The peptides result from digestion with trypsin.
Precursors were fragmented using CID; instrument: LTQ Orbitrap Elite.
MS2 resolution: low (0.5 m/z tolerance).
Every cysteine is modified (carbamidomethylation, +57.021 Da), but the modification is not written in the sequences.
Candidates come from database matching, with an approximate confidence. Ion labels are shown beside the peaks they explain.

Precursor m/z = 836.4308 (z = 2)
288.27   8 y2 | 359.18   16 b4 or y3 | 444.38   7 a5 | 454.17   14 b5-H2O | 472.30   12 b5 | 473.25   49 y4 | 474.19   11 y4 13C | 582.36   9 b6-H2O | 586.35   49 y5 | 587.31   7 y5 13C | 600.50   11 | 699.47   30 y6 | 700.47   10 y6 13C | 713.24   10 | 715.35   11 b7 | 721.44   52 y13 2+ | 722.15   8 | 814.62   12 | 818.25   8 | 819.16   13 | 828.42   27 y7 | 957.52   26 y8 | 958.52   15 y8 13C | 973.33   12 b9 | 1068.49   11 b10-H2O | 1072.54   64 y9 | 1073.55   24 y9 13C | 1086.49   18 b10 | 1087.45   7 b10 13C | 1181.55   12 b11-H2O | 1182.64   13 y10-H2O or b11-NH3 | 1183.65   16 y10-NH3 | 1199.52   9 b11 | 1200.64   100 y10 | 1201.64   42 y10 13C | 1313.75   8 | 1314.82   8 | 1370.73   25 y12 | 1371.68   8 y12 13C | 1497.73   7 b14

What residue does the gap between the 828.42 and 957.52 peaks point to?
The distance between the peaks is 129.10, which fits the residue mass of glutamate (E), 129.04.

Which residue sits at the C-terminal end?
R, that is, arginine.

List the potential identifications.
1. TEAGIQDEEILNAIR (99%)

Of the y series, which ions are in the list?
y2, y4, y5, y6, y7, y8, y9, y10, y12 and y13.

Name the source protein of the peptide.
bis(5'-nucleosyl)-tetraphosphatase (symmetrical) (HNR31_000306, A0A7V9Z3U9), residues 93 to 107.